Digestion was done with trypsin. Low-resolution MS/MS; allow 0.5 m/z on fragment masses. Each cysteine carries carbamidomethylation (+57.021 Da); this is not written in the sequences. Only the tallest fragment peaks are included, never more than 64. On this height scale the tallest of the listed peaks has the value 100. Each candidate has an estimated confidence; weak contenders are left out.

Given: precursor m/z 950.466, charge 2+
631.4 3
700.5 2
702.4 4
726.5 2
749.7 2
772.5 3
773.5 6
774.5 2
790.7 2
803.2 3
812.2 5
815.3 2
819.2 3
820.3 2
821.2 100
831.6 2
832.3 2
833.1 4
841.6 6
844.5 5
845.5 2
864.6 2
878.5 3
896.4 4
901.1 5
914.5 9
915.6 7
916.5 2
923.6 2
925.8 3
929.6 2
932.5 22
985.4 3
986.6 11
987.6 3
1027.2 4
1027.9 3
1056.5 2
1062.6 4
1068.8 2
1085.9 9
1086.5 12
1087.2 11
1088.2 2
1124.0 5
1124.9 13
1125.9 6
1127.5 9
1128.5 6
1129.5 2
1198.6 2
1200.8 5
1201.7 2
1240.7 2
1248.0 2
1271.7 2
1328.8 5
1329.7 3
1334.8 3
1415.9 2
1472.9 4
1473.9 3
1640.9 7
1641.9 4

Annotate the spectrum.
631.4: y7+ | 702.4: y8+ | 773.5: y9+ | 844.5: y10+ | 986.6: y12+ | 1200.8: y14+ | 1271.7: y15+ | 1328.8: y16+ | 1415.9: y17+ | 1472.9: y18+ | 772.5: y19++ | 1640.9: y20+ | 821.2: y20++ | 901.1: y21++ | 700.5: b8+ | 815.3: b9+ | 914.5: b10+ | 985.4: b11+ | 1056.5: b12+ | 1127.5: b13+ | 1198.6: b14+ | 896.4: b10-H2O+ | 774.5: y9+ isotope | 845.5: y10+ isotope | 987.6: y12+ isotope | 1128.5: b13+ isotope | 1201.7: y14+ isotope | 1329.7: y16+ isotope | 1473.9: y18+ isotope | 1641.9: y20+ isotope

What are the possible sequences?
VCPAGSGADVAAAAAAAAAAEK (prob. 0.99)

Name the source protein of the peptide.
U3 small nucleolar RNA-associated protein 22 (CHLRE_07g332800v5, A0A2K3DK03), residues 794 to 815.